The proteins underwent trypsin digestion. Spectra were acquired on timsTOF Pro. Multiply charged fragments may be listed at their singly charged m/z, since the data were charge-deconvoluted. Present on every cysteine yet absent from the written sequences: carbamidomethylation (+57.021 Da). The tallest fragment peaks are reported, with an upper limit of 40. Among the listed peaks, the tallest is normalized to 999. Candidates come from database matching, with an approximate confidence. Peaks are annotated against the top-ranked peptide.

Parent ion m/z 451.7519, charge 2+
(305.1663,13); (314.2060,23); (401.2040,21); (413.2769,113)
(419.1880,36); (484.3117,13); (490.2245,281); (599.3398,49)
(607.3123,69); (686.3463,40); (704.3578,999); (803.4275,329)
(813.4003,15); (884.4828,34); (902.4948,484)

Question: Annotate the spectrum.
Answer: 419.1880 [y3 +DER] | 490.2245 [y4 +A] | 704.3578 [y5 +K[hydroxyisobutyryl]] | 803.4275 [y6 +V] | 413.2769 [b3 +VVK[hydroxyisobutyryl]] | 484.3117 [b4 +A] | 599.3398 [b5 +D] | 686.3463 [y5-H2O] | 902.4948 [parent] | 314.2060 [internal VK[hydroxyisobutyryl]] | 401.2040 [internal K[hydroxyisobutyryl]AD]

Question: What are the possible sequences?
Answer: VVK[hydroxyisobutyryl]ADER, 0.90

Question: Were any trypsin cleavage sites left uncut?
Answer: No missed sites.

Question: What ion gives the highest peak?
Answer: The ion observed at m/z 704.3578 is y5. It represents the last 5 residues (KADER), charge 1+.